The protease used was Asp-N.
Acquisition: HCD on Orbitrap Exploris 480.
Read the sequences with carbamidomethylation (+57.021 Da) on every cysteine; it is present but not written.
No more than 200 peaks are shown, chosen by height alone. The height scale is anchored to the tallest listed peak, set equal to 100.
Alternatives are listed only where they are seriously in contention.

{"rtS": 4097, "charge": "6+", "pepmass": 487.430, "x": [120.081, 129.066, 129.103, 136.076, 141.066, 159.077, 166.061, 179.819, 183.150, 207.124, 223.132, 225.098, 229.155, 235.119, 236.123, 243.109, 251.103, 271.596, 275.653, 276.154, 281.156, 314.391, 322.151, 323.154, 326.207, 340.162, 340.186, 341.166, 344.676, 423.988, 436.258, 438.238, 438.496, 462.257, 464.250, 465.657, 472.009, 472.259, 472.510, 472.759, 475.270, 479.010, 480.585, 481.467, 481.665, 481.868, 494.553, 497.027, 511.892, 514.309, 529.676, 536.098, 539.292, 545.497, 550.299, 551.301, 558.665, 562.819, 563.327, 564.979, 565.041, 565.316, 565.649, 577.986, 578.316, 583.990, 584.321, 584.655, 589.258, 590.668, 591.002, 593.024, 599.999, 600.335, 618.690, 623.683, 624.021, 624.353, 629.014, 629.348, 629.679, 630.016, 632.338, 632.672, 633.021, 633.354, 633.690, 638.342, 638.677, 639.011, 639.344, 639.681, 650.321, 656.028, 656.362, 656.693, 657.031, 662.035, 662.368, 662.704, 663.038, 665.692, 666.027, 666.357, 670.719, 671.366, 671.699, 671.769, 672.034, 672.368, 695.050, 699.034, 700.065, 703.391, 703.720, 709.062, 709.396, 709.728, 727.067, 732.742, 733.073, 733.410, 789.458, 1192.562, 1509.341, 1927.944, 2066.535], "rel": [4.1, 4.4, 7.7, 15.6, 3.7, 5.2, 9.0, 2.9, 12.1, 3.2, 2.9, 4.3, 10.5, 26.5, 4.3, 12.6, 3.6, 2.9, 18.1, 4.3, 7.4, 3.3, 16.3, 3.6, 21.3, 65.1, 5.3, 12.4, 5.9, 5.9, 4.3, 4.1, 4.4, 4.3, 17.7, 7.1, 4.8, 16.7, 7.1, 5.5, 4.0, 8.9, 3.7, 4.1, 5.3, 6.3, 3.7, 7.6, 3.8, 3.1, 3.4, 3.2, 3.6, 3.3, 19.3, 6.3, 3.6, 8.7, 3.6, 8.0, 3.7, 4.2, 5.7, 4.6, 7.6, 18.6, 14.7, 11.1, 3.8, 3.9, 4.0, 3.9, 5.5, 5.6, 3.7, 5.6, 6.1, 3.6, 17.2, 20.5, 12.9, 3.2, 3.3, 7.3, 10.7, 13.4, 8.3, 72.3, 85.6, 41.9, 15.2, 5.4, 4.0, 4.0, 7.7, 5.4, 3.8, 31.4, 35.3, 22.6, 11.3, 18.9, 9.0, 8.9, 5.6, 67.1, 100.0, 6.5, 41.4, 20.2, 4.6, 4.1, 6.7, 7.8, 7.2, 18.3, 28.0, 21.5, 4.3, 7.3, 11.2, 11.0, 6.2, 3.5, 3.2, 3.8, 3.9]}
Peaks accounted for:
* 243.109 = y2 +HS
* 340.162 = y3 +P
* 550.299 = y5 +PI
* 275.653 = y5^2
* 562.819 = b9^2
* 789.458 = b13^2
* 564.979 = b14^3 +D
* 583.990 = b15^3 +G
* 638.342 = b16^3 +Y
* 671.366 = b17^3 +V
* 709.062 = b18^3 +L
* 732.742 = b19^3 +A
* 225.098 = y2-18
* 322.151 = y3-18
* 539.292 = int. PRLDG
* 136.076 = Y immonium
* 276.154 = y5^2 M+1
* 323.154 = y3-18 M+1
* 341.166 = y3 M+1
* 551.301 = y5 M+1
* 565.316 = b14^3 M+1
* 565.649 = b14^3 M+2
* 584.321 = b15^3 M+1
* 584.655 = b15^3 M+2
* 638.677 = b16^3 M+1
* 639.011 = b16^3 M+2
* 639.344 = b16^3 M+3
* 671.699 = b17^3 M+1
* 672.034 = b17^3 M+2
* 672.368 = b17^3 M+3
* 709.396 = b18^3 M+1
* 709.728 = b18^3 M+2
* 733.073 = b19^3 M+1
* 733.410 = b19^3 M+2
Candidate: DKRPRRSLDSPRLDGYVLASSPIPHS
Confidence in the match: 0.90
Other possibilities: -
Modified residues: none
Elemental formula: C126H207N41O39
Monoisotopic mass: 2918.5475 Da
Explained intensity: 54%
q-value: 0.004
Measured neutral mass: 2918.536 Da